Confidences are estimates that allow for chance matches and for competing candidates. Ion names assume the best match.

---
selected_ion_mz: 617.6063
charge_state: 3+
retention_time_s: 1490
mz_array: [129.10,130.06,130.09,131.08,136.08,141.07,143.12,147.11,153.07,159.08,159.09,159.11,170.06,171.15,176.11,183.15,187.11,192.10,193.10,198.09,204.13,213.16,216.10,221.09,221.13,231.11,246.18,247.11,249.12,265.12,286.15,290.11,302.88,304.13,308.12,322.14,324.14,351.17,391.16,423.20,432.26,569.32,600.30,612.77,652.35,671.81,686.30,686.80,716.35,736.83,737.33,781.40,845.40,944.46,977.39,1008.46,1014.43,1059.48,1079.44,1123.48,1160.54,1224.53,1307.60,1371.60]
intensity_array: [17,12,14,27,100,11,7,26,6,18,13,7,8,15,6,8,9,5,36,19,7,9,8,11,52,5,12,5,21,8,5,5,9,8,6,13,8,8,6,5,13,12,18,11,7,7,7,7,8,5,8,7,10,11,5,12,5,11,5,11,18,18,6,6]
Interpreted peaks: 147.11 y1, 246.18 y2, 432.26 y3, 569.32 y4, 716.35 y5, 845.40 y6, 423.20 y6^2+, 1008.46 y7, 1123.48 y8, 1224.53 y9, 612.77 y9^2+, 1371.60 y10, 686.30 y10^2+, 736.83 y11^2+, 159.08 b2, 216.10 b3, 129.10 y1-H2O, 130.09 y1-NH3, 652.35 y5-CH4SO, 781.40 y6-CH4SO, 944.46 y7-CH4SO, 1059.48 y8-CH4SO, 1160.54 y9-CH4SO, 1307.60 y10-CH4SO, 141.07 b2-H2O, 198.09 b3-H2O, 131.08 a2, 193.10 internal-GY-CO, 221.09 internal-GY, 221.13 internal-TF-CO, 231.11 internal-TF-H2O, 247.11 internal-YT-H2O, 249.12 internal-TF, 265.12 internal-YT, 286.15 internal-WV, 290.11 internal-SGY-H2O, 304.13 internal-GYT-H2O, 308.12 internal-SGY, 322.14 internal-GYT, 324.14 internal-HW, 136.08 immonium Y, 159.09 immonium W, 686.80 y10^2+ M+1, 737.33 y11^2+ M+1
Shortlist:
1. ASGYTFTDYEM[Oxidation]HWVK, very high
Mods: oxidation on M11; Formula: C85H115N19O26S; Calculated mass: 1849.7981 Da; Precursor error: -0.6 ppm; Matched intensity: 80%; Bond coverage: 13 of 14; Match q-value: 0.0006; Measured neutral mass: 1849.797 Da; Order not shown by the fragments: A1-S2

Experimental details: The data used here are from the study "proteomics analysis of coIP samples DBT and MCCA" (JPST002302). Source species: Mus musculus. Recorded for this sample: genotype: wild type; treatment: IgG control pull-down. Proteolysis: trypsin. Data were collected with HCD fragmentation on Q Exactive.